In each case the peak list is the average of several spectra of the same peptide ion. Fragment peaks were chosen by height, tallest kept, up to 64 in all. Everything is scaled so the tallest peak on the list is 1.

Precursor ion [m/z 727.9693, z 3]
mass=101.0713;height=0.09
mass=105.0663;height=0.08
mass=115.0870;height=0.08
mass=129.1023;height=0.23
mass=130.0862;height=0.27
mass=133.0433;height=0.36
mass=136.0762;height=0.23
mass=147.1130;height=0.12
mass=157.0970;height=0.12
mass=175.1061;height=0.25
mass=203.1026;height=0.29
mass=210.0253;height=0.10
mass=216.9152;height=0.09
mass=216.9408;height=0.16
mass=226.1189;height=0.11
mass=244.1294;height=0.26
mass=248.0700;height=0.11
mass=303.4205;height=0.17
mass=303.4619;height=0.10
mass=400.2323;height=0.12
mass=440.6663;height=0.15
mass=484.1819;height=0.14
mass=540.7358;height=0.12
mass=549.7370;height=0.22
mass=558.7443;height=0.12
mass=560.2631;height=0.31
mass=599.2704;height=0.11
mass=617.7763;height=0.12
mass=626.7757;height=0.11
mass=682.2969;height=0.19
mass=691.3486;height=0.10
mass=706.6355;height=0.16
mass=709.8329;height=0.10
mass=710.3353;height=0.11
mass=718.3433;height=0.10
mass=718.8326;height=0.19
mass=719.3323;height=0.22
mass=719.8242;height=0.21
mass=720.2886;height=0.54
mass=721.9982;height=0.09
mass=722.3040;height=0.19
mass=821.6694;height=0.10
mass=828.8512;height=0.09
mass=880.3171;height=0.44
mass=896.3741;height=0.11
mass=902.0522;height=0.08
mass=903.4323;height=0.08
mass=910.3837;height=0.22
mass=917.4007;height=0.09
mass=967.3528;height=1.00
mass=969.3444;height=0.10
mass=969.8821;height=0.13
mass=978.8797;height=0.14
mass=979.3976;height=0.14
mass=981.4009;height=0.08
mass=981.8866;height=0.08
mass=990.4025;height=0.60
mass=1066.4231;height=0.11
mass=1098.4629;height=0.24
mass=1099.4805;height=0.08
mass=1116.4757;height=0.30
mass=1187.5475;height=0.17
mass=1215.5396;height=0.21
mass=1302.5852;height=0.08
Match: TTC(cam)YRPSYSVSC(cam)C(cam)C(cam)RPQ [firm, 99%]
Formula: C87H136N28O30S4
Calculated mass: 2180.8860 Da
Share of listed intensity explained: 66%
Bond coverage: 11 of 16
Residues the ladder does not order: P6-S9, P16-Q17
Fragment matches: 244.1294 [y2], 400.2323 [y3], 560.2631 [y4], 720.2886 [y5], 880.3171 [y6], 440.6663 [y6^2+], 967.3528 [y7], 484.1819 [y7^2+], 1066.4231 [y8], 828.8512 [y13^2+], 910.3837 [y14^2+], 990.4025 [y15^2+], 203.1026 [b2], 682.2969 [b5], 1116.4757 [b9], 558.7443 [b9^2+], 1215.5396 [b10], 1302.5852 [b11], 969.8821 [b15^2+], 226.1189 [y2-H2O], 981.4009 [y15-H2O^2+], 981.8866 [y15-NH3^2+], 1098.4629 [b9-H2O], 549.7370 [b9-H2O^2+], 599.2704 [b10-H2O^2+], 175.1061 [a2], 1187.5475 [a10], 722.3040 [p-NH3^3+], 248.0700 [SC(cam) internal], 101.0713 [imm(Q)], 133.0433 [imm(C(cam))], 136.0762 [imm(Y)], 1099.4805 [b9-H2O isotope]

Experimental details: Species: Escherichia coli. Peptides were fragmented with HCD.